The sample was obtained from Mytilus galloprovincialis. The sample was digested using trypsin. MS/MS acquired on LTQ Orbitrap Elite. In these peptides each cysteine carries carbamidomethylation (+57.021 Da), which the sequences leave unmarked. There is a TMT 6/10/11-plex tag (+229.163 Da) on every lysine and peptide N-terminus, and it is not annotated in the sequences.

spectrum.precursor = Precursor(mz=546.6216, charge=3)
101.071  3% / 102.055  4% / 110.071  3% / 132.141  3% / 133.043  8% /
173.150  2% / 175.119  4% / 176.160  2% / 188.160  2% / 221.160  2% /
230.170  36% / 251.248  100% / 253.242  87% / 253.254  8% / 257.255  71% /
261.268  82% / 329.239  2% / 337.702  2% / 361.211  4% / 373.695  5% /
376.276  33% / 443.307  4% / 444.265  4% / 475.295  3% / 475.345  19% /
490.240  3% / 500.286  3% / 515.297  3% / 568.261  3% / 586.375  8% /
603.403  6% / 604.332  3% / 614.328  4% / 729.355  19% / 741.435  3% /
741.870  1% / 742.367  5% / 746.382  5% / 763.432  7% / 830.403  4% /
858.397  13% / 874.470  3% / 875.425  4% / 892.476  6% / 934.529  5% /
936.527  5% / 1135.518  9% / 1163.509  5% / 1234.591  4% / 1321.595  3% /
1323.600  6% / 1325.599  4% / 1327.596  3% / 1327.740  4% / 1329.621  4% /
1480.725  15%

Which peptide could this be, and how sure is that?
1) MRNDECQVK (prob. 0.99)

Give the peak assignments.
101.071 -> imm Q; 102.055 -> imm E; 133.043 -> imm C(cam); 230.170 -> whole tag; 361.211 -> b1; 373.695 -> b4(2+); 376.276 -> y1; 475.345 -> y2; 500.286 -> b2-NH3; 586.375 -> y3-NH3; 603.403 -> y3; 614.328 -> b3-NH3; 729.355 -> b4-NH3; 746.382 -> b4; 763.432 -> y4; 858.397 -> b5-NH3; 874.470 -> y5-H2O; 875.425 -> b5; 892.476 -> y5; 1135.518 -> a7; 1163.509 -> b7

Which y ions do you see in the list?
y1, y2, y3, y4 and y5.

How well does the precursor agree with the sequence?
Calc. m/z 546.6216, error -0.1 ppm.